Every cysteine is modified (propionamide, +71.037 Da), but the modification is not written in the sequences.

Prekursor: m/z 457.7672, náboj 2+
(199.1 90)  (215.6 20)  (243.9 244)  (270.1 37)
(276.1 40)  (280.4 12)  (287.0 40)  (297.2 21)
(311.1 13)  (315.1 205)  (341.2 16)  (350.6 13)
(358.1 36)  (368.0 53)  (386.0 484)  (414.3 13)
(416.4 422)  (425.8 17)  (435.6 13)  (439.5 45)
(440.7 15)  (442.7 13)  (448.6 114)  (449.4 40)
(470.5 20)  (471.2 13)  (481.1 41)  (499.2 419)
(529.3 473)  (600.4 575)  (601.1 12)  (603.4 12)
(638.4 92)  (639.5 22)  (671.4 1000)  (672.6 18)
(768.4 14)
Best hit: SGVAAIPTAK (99%)
Elemental formula: C40H71N11O13
Monoisotopic mass: 913.5233 Da
Precursor mass error: -3.8 ppm
Bonds covered: 4 of 9
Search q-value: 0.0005
Organism: Eubacterium maltosivorans
Precursor neutral mass: 913.520 Da
Residues whose order the peaks leave open: S1-V3, P7-K10
Annotated peaks: 243.9 [b3], 287.0 [a4], 297.2 [b4-H2O], 315.1 [b4], 358.1 [a5], 368.0 [b5-H2O], 386.0 [b5 or y8(2+)], 416.4 [y4], 448.6 [precursor-H2O(2+)], 481.1 [b6-H2O], 499.2 [b6], 529.3 [y5], 600.4 [y6], 671.4 [y7]

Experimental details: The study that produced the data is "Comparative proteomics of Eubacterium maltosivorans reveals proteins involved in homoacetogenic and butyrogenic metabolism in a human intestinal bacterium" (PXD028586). Species sampled: Eubacterium maltosivorans. Digestion was done with trypsin. Instrument: LTQ Orbitrap, CID. MS2 resolution: low (0.5 m/z tolerance).